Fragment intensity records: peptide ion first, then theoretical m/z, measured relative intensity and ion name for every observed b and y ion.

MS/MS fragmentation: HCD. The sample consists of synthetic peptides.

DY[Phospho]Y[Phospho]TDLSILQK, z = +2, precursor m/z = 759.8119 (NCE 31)
147.113 85 y1
275.171 28 y2
359.064 100 b2
388.255 88 y3
588.372 76 y5
602.094 31 b3
701.456 27 y6
816.483 28 y7
917.530 30 y8
1160.560 57 y9

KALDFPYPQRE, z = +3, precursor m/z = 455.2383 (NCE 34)
148.060 2 y1
265.140 13 y4²⁺
304.162 3 y2
313.223 3 b3
428.250 9 b4
432.220 7 y3
529.273 100 y4
575.319 54 b5
672.372 5 b6
692.336 6 y5
789.389 2 y6

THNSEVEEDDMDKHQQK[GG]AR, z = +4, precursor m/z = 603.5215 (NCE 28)
175.119 5 y1
239.114 27 b2
285.119 10 b5²⁺
334.654 9 b6²⁺
337.193 7 y7³⁺
353.157 4 b3
399.175 4 b7²⁺
440.189 4 b4
441.239 9 y6²⁺
457.558 11 y10³⁺
488.294 7 y3
495.900 15 y11³⁺
505.286 16 y7²⁺
538.914 16 y12³⁺
562.800 16 y8²⁺
569.231 66 b5
581.929 13 y13³⁺
614.951 11 y14³⁺
616.353 7 y4
628.320 26 y9²⁺
668.300 66 b6
685.833 42 y10²⁺
686.976 9 y16³⁺
724.991 32 y17³⁺
743.347 89 y11²⁺
797.342 38 b7
807.868 100 y12²⁺
872.389 59 y13²⁺
881.470 11 y6
921.924 15 y14²⁺
926.385 7 b8
986.445 9 y15²⁺
1156.439 4 b10